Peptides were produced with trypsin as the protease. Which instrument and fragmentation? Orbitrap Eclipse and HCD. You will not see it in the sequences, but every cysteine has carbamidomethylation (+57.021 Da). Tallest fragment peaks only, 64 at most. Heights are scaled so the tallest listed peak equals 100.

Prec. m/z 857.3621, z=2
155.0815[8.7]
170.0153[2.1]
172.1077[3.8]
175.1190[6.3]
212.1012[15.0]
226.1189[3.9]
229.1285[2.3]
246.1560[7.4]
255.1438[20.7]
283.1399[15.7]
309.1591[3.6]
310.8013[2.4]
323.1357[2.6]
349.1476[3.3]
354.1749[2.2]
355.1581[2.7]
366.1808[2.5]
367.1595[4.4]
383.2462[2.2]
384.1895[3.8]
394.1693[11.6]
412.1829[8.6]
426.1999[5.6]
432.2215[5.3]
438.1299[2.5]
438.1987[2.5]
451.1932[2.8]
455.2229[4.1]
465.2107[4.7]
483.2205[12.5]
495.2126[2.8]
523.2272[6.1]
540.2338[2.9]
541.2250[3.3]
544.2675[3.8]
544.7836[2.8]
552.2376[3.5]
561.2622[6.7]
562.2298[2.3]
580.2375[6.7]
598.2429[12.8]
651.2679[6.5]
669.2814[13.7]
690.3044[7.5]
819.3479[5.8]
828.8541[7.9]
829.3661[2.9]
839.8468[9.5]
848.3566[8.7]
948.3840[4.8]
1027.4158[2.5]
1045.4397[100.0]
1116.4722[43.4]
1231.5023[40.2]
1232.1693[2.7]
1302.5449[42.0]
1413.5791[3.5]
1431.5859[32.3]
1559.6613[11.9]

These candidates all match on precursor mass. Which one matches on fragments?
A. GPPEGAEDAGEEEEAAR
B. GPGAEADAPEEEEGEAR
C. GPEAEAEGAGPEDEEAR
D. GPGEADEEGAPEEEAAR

B
Matched b and y ions: 6 for A, 22 for B, 7 for C and 9 for D.

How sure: very strong
Peak annotations: 155.0815 is b2, 175.1190 is y1, 212.1012 is b3, 226.1189 is internal PGA, 229.1285 is y2-NH3, 246.1560 is y2, 255.1438 is a4, 283.1399 is b4, 355.1581 is internal PGAE, 384.1895 is a5, 394.1693 is b5-H2O, 412.1829 is b5, 426.1999 is internal PGAEA, 432.2215 is y4, 455.2229 is a6, 465.2107 is b6-H2O, 483.2205 is b6, 523.2272 is y9^2, 541.2250 is internal PGAEAD, 561.2622 is y5, 580.2375 is b7-H2O, 598.2429 is b7, 651.2679 is b8-H2O, 669.2814 is b8, 690.3044 is y6, 819.3479 is y7, 828.8541 is y16^2, 848.3566 is prec-H2O^2, 948.3840 is y8, 1045.4397 is y9, 1116.4722 is y10, 1231.5023 is y11, 1302.5449 is y12, 1413.5791 is y13-H2O, 1431.5859 is y13, 1559.6613 is y15